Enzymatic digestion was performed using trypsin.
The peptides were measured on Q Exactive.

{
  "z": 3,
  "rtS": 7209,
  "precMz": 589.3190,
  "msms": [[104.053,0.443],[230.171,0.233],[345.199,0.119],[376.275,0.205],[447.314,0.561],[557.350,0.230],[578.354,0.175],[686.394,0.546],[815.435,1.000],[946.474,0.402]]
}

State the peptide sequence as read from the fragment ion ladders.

Precursor: m/z 589.3190; charge: 3+; neutral mass: 1764.935 Da.

y fragments, read from the C-terminus, starting with one water and one proton (19.018):
y1 376.275: +357.257 = K(+229.16)
y2 447.314: +71.039 = A
y3 578.354: +131.040 = M
Delta mass, final y ion to intact peptide (MH+): 1187.59 = residues not identified by this step

b series | from N-terminus | start H+ (1.007):
b1 345.199: +344.192 = D with the terminal +229.16
b3 557.350: +212.151 = a gap that could be L/I + V
b4 686.394: +129.044 = E
b5 815.435: +129.041 = E
b6 946.474: +131.039 = M

From b 946.474, y 578.354 and the neutral mass: 242.12 = a gap that could be E + L/I

These steps get as far as [+229.1629]-D(212.151 Da)EEM(242.12 Da)MAK[+229.1629], leaving the gaps open.

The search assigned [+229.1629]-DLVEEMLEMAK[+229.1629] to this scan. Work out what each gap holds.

LV accounts for the 212.151 gap (calc. 212.152).
LE accounts for the 242.12 gap (calc. 242.127).
The whole peptide comes to 1764.941 Da, against 1764.935 measured.

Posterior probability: 99%
Assigned peaks: {"y1 +K[+229.1629]": 376.275, "y2 +A": 447.314, "y3 +M": 578.354, "b1 +[+229.1629]-D": 345.199, "b3 +LV": 557.350, "b4 +E": 686.394, "b5 +E": 815.435, "b6 +M": 946.474, "imm M": 104.053, "intact tag": 230.171}